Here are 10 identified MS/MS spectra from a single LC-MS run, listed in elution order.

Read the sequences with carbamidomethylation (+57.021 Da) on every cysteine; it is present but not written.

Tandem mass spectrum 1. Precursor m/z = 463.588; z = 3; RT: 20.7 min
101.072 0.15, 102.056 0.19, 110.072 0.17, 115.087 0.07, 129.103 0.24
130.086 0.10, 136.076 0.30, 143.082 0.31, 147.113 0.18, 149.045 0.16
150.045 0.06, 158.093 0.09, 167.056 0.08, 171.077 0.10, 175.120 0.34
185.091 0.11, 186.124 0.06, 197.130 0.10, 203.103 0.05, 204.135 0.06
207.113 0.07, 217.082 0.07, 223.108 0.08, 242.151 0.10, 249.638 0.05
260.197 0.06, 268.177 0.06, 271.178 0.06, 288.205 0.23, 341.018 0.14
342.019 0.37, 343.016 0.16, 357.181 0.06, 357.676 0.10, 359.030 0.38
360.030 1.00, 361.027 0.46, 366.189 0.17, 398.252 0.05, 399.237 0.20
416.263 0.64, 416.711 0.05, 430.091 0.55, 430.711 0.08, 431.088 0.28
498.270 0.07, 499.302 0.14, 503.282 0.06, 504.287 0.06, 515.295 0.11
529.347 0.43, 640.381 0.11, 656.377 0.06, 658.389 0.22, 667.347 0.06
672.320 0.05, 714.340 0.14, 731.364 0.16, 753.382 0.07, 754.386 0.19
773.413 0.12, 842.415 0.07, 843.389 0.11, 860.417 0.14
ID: KRTETDELQIR (prob. 0.99)
Modifications: none
Elemental formula: C57H101N19O21
Calculated monoisotopic mass: 1387.7419 Da
Fragment assignments:
416.26  y3
529.35  y4
175.12  y1
288.21  y2
658.39  y5
399.24  y3-17
102.06  immonium E
366.19  b6^2
731.36  b6
101.07  immonium Q
860.42  b7
714.34  b6-17
773.41  y6
843.39  b7-17
640.38  y5-18
515.30  b4
357.68  b6-17^2
158.09  y1-17
430.71  b7^2
498.27  b4-17
268.18  b2-17
357.18  b6-18^2
271.18  y2-17
249.64  b4-17^2
398.25  y3-18

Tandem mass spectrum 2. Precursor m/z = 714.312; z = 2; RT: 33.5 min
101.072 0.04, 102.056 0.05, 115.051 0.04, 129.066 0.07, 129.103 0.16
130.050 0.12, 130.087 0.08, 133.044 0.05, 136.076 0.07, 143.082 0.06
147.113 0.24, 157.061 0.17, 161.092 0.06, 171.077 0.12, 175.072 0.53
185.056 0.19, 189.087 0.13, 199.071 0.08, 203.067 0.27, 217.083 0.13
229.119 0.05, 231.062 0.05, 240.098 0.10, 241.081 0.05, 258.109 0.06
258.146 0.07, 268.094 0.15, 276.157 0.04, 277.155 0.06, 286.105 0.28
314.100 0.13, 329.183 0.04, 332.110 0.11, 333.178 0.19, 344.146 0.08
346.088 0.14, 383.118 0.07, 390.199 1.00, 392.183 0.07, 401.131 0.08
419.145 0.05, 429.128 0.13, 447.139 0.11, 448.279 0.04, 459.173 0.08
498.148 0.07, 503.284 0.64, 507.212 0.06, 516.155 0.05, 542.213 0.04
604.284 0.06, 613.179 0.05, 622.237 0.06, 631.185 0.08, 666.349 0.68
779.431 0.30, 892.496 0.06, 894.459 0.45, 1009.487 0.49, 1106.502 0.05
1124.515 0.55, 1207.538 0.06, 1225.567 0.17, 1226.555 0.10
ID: DSTDDDLYLGGEK (prob. 0.99)
Modifications: none
Elemental formula: C59H90N14O27
Calculated monoisotopic mass: 1426.6100 Da
Fragment assignments:
390.20  y4
666.35  y6
503.28  y5
1124.52  y10
175.07  a2
1009.49  y9
894.46  y8
779.43  y7
286.11  b3-18
203.07  b2
147.11  y1
333.18  y3
185.06  b2-18
1225.57  y11
129.10  y1-18
346.09  internal-DDD
189.09  internal-ST
217.08  internal-TD
314.10  internal-TDD-18
171.08  internal-ST-18
447.14  internal-TDDD
332.11  internal-TDD
130.09  y1-17
344.15  internal-DDL
401.13  b4-18
631.19  b6-18
459.17  internal-DDDL
199.07  internal-TD-18
136.08  immonium Y
258.15  y2-18
392.18  internal-DLY
507.21  internal-DDLY
604.28  y11-18^2
277.16  internal-LY
161.09  internal-ST-28
231.06  internal-DD
229.12  internal-DL
102.06  immonium E
516.16  b5-18
419.15  b4
1106.50  y10-18
276.16  y2
115.05  internal-GG

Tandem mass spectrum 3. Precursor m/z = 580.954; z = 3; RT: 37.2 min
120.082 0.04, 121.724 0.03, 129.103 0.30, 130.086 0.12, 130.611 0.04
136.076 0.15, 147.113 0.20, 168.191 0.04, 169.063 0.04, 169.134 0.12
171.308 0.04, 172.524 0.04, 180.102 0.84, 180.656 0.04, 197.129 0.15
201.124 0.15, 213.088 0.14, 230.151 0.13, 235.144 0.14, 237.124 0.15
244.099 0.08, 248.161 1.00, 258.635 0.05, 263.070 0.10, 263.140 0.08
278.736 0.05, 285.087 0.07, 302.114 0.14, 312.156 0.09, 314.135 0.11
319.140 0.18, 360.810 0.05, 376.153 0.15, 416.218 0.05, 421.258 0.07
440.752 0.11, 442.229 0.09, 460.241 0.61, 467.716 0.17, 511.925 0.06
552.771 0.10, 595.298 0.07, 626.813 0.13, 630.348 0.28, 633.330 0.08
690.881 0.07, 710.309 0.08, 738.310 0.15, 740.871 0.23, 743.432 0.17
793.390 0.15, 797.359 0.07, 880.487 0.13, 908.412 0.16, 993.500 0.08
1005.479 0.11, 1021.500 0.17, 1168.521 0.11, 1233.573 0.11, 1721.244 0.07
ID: LM(+15.99)DIDQEHLGIPDTK (prob. 0.99)
Modifications: oxidation on M2
Elemental formula: C74H121N19O27S
Calculated monoisotopic mass: 1739.8400 Da
Fragment assignments:
248.16  y2
460.24  y4
129.10  y1-18
630.35  y6
740.87  y13^2
147.11  y1
743.43  y7
197.13  b2-64
376.15  b3
230.15  y2-18
880.49  y8
626.81  y11^2
130.09  y1-17
440.75  y8^2
1168.52  b10
314.14  internal-PDT
312.16  b3-64
442.23  y4-18
421.26  internal-HLGI

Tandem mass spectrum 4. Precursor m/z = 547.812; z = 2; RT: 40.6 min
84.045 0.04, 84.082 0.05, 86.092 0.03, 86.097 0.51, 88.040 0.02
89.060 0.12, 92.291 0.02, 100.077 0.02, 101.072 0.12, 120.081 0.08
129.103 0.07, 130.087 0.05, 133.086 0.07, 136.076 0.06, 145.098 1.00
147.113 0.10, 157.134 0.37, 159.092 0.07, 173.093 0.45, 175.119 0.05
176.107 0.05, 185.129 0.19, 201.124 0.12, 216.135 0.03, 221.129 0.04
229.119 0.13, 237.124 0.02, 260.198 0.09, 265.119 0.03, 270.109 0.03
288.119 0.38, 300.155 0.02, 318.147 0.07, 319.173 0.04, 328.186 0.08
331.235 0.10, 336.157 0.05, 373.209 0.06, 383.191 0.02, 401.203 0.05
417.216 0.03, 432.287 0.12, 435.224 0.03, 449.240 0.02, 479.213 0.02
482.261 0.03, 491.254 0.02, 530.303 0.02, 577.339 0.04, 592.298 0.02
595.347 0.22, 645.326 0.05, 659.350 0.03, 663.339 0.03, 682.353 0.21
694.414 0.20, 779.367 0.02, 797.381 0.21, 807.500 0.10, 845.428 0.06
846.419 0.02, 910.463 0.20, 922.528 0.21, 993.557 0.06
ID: TADLVYTALK (prob. 0.90)
Modifications: none
Elemental formula: C50H83N11O16
Calculated monoisotopic mass: 1093.6019 Da
Fragment assignments:
145.10  a2
86.10  immonium L/I
173.09  b2
288.12  b3
595.35  y5
922.53  y8
694.41  y6
229.12  internal-DL
201.12  internal-DL-28
432.29  y4
147.11  y1
807.50  y7
331.24  y3
260.20  y2
328.19  internal-DLV
318.15  internal-YTA-18
129.10  y1-18
136.08  immonium Y
373.21  a4
993.56  y9
84.08  immonium K-17
336.16  internal-YTA
401.20  b4
645.33  b6-18
130.09  y1-17
577.34  y5-18
482.26  b5-18
270.11  b3-18
435.22  internal-VYTA
265.12  internal-YT
663.34  b6
300.16  internal-ADL
449.24  internal-YTAL
237.12  internal-YT-28
383.19  b4-18
491.25  internal-DLVY
88.04  immonium D
Looks chimeric with: AIIDSYLSGR (2+), giving y1 175.12, b2 185.13, y3 319.17, y6 682.35, y7 797.38, y8 910.46

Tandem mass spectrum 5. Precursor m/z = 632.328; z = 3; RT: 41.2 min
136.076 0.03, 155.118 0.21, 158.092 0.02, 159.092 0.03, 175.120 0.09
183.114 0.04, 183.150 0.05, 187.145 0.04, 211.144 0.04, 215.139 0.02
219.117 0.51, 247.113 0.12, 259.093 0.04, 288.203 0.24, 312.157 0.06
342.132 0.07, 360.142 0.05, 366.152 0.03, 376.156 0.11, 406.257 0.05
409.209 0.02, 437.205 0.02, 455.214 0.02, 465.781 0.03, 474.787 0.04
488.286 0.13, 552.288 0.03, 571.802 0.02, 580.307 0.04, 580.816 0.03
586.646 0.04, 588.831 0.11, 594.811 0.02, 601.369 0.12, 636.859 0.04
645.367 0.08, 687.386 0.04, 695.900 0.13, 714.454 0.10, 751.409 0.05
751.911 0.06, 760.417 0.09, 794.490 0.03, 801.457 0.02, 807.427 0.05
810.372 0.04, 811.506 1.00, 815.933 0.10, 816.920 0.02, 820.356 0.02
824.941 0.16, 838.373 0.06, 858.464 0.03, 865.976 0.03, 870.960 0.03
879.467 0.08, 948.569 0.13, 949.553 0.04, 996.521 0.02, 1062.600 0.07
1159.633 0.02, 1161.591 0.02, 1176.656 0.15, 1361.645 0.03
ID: M(+15.99)VEETINNHPLIAELR (prob. 0.99)
Modifications: oxidation on M1
Elemental formula: C81H135N23O27S
Calculated monoisotopic mass: 1893.9618 Da
Fragment assignments:
811.51  y7
219.12  a2
288.20  y2
824.94  y14^2
1176.66  y10
948.57  y8
488.29  y4
695.90  y12^2
247.11  b2
601.37  y5
588.83  y10^2
376.16  b3
815.93  y14-18^2
714.45  y6
175.12  y1
760.42  y13^2
645.37  y11^2
1062.60  y9
342.13  internal-EET-18
751.91  y13-17^2
312.16  b3-64
751.41  y13-18^2
183.15  internal-PL-28
360.14  internal-EET
406.26  y7^2
183.11  b2-64
259.09  internal-EE
211.14  internal-PL
687.39  y12-17^2
636.86  y11-17^2
187.15  internal-TI-28
474.79  y8^2
366.15  internal-NNH
465.78  y8-18^2
1159.63  y10-17
215.14  internal-TI
158.09  y1-17

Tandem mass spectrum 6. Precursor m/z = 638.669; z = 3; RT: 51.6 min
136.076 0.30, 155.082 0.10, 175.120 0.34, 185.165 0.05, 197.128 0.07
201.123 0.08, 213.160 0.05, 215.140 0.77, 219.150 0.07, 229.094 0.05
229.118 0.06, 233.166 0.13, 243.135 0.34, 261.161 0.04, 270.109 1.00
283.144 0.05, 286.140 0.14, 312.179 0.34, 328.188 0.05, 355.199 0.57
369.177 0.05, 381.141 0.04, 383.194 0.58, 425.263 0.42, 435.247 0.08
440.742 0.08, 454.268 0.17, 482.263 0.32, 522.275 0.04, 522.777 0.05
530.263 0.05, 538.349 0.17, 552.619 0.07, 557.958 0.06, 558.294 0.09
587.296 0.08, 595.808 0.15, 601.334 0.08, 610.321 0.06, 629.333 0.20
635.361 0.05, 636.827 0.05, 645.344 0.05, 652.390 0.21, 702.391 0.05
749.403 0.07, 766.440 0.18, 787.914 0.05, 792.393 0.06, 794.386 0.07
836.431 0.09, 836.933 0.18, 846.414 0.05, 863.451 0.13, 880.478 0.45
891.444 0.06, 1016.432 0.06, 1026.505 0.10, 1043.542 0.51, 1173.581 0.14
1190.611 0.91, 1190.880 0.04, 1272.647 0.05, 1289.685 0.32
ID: LEPGDIVFYNNNILHR (prob. 0.99)
Modifications: none
Elemental formula: C87H132N24O25
Calculated monoisotopic mass: 1912.9795 Da
Fragment assignments:
270.11  internal-PGD
1190.61  y9
215.14  a2
383.19  internal-PGDI
1043.54  y8
880.48  y7
425.26  y3
175.12  y1
312.18  y2
243.14  b2
1289.69  y10
482.26  internal-PGDIV
136.08  immonium Y
652.39  y5
629.33  internal-PGDIVF
766.44  y6
836.93  y14^2 isotope
538.35  y4
595.81  y9^2
1173.58  y9-17
286.14  internal-GDI
863.45  y7-17
155.08  internal-PG
836.43  y14^2
558.29  y14^3 isotope
587.30  y9-17^2
201.12  internal-DI-28
440.74  y7^2
749.40  y6-17
557.96  y14^3
229.12  internal-DI
787.91  y13^2
645.34  y10^2
328.19  internal-DIV
636.83  y10-17^2
522.78  y8^2 isotope
185.17  internal-IV-28
1272.65  y10-17
635.36  y5-17
213.16  internal-IV
229.09  internal-NN
522.28  y8^2
261.16  y4-17^2

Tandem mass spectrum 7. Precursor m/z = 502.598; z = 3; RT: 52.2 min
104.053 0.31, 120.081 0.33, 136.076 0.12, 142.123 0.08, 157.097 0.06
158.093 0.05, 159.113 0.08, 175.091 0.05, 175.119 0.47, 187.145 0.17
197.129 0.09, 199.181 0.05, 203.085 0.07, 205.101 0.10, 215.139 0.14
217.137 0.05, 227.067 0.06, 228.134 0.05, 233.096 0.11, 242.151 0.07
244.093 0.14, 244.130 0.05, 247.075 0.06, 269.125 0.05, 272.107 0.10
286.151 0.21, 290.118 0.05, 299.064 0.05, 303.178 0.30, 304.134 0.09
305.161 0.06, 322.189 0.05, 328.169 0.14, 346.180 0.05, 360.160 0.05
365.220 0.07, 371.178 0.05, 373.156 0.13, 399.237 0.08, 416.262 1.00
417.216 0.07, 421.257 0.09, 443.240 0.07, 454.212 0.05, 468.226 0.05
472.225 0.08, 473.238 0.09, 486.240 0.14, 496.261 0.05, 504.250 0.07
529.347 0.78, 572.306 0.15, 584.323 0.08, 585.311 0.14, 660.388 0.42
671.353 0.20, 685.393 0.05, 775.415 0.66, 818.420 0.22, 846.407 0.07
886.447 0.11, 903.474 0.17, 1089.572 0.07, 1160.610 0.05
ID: ITMASVQDMIIQR (prob. 0.99)
Modifications: none
Elemental formula: C63H112N18O20S2
Calculated monoisotopic mass: 1504.7742 Da
Fragment assignments:
416.26  y3
529.35  y4
775.42  y6
175.12  y1
660.39  y5
104.05  immonium M
303.18  y2
286.15  y2-17
187.15  a2
903.47  y7
328.17  b3-18
244.09  internal-QD
585.31  b6-18
486.24  b5-18
215.14  b2
233.10  internal-TM
886.45  y7-17
205.10  internal-TM-28
272.11  internal-MAS-18
197.13  b2-18
304.13  internal-TMA
399.24  y3-17
417.22  b4
846.41  b8
443.24  y7-18^2
504.25  b5
242.15  internal-IQ
203.09  internal-MA
1089.57  y9
247.08  internal-DM
360.16  internal-DMI
1160.61  y10
290.12  internal-MAS
158.09  y1-17
175.09  internal-MA-28
228.13  internal-VQ
346.18  b3

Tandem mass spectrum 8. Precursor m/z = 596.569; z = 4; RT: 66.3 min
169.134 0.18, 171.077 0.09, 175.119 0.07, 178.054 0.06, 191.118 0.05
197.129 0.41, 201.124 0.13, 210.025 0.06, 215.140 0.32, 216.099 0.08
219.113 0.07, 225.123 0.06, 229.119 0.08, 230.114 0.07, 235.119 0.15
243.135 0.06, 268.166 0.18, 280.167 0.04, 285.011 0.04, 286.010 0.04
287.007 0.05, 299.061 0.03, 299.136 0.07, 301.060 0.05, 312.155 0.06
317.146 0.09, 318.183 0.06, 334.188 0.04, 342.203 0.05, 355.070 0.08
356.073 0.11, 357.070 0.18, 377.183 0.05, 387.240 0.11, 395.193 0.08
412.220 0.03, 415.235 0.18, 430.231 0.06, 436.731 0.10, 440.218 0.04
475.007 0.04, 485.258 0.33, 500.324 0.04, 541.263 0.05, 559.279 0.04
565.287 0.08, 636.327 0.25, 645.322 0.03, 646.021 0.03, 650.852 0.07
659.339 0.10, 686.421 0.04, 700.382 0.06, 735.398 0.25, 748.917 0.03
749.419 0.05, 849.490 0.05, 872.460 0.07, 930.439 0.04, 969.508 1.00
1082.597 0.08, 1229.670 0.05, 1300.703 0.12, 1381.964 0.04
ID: EISTQLNTPVAFIPHVAGWFR (prob. 0.99)
Modifications: none
Elemental formula: C112H167N29O29
Calculated monoisotopic mass: 2382.2485 Da
Fragment assignments:
969.51  y8
197.13  internal-PV
485.26  y8^2
215.14  a2
735.40  y6
636.33  y5
268.17  internal-PVA
415.24  internal-PVAF
169.13  internal-PV-28
235.12  internal-PH
201.12  internal-IS
1300.70  y11
436.73  y7^2
317.15  internal-STQ
1082.60  y9
216.10  internal-NT
565.29  y4
872.46  y7
175.12  y1
219.11  internal-AF
650.85  y11^2
299.14  internal-STQ-18
230.11  internal-TQ
318.18  internal-VAF
225.12  b2-18
243.14  b2
430.23  internal-ISTQ
700.38  y12^2
312.16  b3-18
1229.67  y10
541.26  b5-18
191.12  internal-AF-28
749.42  y13^2 isotope
559.28  b5
334.19  internal-PHV
748.92  y13^2
412.22  internal-NTPV

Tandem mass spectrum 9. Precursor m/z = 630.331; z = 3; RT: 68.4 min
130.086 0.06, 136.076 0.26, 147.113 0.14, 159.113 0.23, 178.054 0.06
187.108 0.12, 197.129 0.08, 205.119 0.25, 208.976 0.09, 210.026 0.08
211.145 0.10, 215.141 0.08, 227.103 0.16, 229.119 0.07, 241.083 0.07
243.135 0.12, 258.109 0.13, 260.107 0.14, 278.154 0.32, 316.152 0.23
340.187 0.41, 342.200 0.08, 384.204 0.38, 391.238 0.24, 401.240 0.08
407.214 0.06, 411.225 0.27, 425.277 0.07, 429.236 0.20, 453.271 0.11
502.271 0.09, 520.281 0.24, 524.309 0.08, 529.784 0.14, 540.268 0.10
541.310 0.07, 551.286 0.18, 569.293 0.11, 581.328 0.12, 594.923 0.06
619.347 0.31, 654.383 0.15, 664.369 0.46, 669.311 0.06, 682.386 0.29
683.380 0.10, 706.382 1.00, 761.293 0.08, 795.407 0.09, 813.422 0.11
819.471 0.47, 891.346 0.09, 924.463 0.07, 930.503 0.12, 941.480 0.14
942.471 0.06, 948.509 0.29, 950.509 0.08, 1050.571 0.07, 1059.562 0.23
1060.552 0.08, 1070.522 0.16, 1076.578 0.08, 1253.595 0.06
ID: LPELAGTMQELSVELMK (prob. 0.95)
Modifications: none
Elemental formula: C82H141N19O27S2
Calculated monoisotopic mass: 1887.9686 Da
Fragment assignments:
706.38  y6
819.47  y7
664.37  b7-18
340.19  b3
278.15  y2
619.35  y5
948.51  y8
411.23  internal-PELA
391.24  y3
520.28  y4
159.11  internal-SV-28
316.15  internal-SVE
429.24  internal-ELSV
227.10  internal-PE
1070.52  b10
260.11  internal-MQ
529.78  y9-18^2
147.11  y1
941.48  b9
258.11  internal-QE
187.11  internal-SV
243.14  internal-EL
581.33  b6
930.50  y8-18
813.42  b8
453.27  b4
569.29  internal-PELAGT
211.15  b2
795.41  b8-18
502.27  y4-18
524.31  b5
1076.58  y9
215.14  internal-EL-28
229.12  internal-VE
425.28  a4
130.09  y1-17

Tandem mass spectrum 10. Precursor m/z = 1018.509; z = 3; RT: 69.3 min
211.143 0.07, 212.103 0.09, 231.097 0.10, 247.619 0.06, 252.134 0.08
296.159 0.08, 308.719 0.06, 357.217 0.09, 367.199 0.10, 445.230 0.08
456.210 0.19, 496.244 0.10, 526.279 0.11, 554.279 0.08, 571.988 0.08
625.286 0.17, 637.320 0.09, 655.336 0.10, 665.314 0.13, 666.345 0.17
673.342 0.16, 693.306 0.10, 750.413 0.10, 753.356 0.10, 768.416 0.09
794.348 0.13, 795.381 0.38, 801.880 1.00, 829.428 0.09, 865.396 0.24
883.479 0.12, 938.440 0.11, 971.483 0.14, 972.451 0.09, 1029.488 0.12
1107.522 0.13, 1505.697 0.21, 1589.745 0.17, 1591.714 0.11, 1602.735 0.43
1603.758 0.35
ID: TITEVELPLPTAGEPPTAEEIAEMMNAAK (prob. 0.90)
Modifications: none
Elemental formula: C132H217N31O47S2
Calculated monoisotopic mass: 3052.4985 Da
Fragment assignments:
801.88  y15^2
1602.74  y15
865.40  y8
1505.70  y14
456.21  internal-PTAGE
625.29  internal-PPTAEE
673.34  b6
665.31  y6
794.35  y7
1107.52  y10
883.48  b8
1029.49  y20^2
496.24  internal-PPTAE
753.36  y14^2
655.34  b6-18
231.10  internal-TE
367.20  internal-PPTA
768.42  b7-18
972.45  y19-17^2
445.23  b4
296.16  internal-PPT
211.14  internal-LP

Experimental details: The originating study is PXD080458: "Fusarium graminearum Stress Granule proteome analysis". The sample analysed here came from Fusarium graminearum. Stress granule-enriched fraction separated by SDS-PAGE; bands excised and trypsin digested; EASY-nLC-1000 with PepMap C18, 90 min gradient; Q Exactive, positive mode, data-dependent top-10 HCD. Recorded for this sample: extract: stress granule-enriched fraction. The proteins had been digested by trypsin. Note that the instrument was Q Exactive.